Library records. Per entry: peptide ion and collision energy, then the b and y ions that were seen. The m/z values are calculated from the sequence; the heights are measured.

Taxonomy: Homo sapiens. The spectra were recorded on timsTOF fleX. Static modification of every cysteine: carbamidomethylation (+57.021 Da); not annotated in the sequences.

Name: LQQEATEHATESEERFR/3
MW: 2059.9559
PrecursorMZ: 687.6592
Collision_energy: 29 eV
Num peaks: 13
242.150 35 b2
304.169 48 y4++
370.208 16 b3
499.251 7 b4
562.770 61 y9++
631.300 16 y10++
695.821 43 y11++
746.345 59 y12++
781.863 51 y13++
846.385 33 y14++
910.414 100 y15++
974.443 44 y16++
1261.592 17 y10

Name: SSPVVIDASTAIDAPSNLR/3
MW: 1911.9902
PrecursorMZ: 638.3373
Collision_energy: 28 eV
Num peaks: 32
272.124 15 b3
293.669 30 y5++
329.188 39 y6++
371.193 26 b4
386.701 23 y7++
443.243 20 y8++
470.261 33 b5
478.762 30 y9++
489.278 9 y4
529.285 19 y10++
583.345 43 b6
586.331 55 y5
657.368 56 y6
665.833 25 y13++
698.372 10 b7
769.409 16 b8
772.395 100 y7
821.444 25 y16++
856.441 14 b9
869.970 28 y17++
885.479 35 y8
913.486 19 y18++
956.516 16 y9
957.489 11 b10
1028.526 16 b11
1057.564 13 y10
1141.610 3 b12
1144.596 15 y11
1256.637 17 b13
1327.674 16 b14
1330.660 14 y13
1542.812 15 y15

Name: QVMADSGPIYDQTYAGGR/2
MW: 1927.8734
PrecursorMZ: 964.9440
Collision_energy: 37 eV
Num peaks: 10
545.239 91 b5
632.271 83 b6
689.292 33 b7
752.369 87 y7
867.396 65 y8
1143.543 33 y10
1177.519 33 b11
1240.596 100 y11
1297.617 13 y12
1384.649 26 y13

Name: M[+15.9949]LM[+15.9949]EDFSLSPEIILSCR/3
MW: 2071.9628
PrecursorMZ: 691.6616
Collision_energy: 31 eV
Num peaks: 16
408.162 29 b3
422.182 68 y3
494.268 100 y8++
535.266 63 y4
537.205 38 b4
537.784 55 y9++
648.350 29 y5
652.232 74 b5
761.434 65 y6
799.300 52 b6
886.332 25 b7
890.476 48 y7
987.529 52 y8
999.416 10 b8
1074.561 21 y9
1086.448 20 b9